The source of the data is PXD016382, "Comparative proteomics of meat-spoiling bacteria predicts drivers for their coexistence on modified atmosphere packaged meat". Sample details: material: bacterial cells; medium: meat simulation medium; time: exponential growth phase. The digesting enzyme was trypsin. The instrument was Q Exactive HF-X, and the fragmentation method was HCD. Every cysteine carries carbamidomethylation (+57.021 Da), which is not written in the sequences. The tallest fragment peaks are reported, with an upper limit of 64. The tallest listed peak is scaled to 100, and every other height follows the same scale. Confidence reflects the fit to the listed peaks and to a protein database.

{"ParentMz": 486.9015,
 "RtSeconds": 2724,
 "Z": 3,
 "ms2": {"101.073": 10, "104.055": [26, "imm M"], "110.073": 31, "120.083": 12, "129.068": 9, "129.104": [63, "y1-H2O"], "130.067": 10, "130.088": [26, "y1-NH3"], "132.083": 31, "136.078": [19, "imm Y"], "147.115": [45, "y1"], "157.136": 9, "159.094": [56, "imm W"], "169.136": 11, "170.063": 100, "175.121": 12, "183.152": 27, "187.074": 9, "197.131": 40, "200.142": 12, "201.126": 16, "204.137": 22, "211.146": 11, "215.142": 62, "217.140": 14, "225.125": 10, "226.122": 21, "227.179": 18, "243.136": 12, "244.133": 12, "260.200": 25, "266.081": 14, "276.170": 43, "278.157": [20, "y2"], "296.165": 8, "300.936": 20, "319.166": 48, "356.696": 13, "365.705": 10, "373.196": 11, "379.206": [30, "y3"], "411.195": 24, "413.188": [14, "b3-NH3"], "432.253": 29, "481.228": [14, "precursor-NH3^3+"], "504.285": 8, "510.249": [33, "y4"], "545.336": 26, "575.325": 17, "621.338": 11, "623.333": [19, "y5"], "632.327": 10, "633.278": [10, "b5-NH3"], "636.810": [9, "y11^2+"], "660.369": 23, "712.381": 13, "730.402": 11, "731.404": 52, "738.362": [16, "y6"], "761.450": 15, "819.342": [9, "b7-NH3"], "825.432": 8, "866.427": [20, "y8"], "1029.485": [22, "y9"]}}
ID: WDKYGADLMTMK
Match probability: 90%
Modifications: none
Formula: C65H99N15O19S2
Calculated monoisotopic mass: 1457.6683 Da
Precursor mass error: +9.8 ppm
Residues the ladder does not order: D2-K3, G5-A6